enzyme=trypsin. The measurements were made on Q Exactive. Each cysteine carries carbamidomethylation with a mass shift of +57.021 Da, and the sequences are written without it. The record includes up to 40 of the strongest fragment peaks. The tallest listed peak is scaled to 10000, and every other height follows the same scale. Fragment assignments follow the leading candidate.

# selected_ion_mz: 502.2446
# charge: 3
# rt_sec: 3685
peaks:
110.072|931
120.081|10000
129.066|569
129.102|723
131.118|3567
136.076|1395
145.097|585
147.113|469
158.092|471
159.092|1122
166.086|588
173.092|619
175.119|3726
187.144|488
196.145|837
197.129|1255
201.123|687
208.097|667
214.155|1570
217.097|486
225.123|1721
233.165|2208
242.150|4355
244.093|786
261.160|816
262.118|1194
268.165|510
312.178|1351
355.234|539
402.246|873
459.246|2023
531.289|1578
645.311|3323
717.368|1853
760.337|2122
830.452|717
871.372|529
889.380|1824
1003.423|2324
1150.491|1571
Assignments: 175.119 (y1), 312.178 (y2), 459.246 (y3), 645.311 (y5), 760.337 (y6), 889.380 (y7), 1003.423 (y8), 1150.491 (y9), 242.150 (b2), 355.234 (b3), 158.092 (y1-NH3), 871.372 (y7-H2O), 225.123 (b2-NH3), 214.155 (a2), 233.165 (int IF-CO), 244.093 (int NE), 261.160 (int IF), 262.118 (int FN), 110.072 (imm(H)), 120.081 (imm(F))
Leading candidate: IQIFNEDGEFHR
Match confidence: 99%
Mods: none
Elemental formula: C67H97N19O21
Calculated mass: 1503.7106 Da
Mass error: +0.9 ppm
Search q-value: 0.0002
Measured neutral mass: 1503.712 Da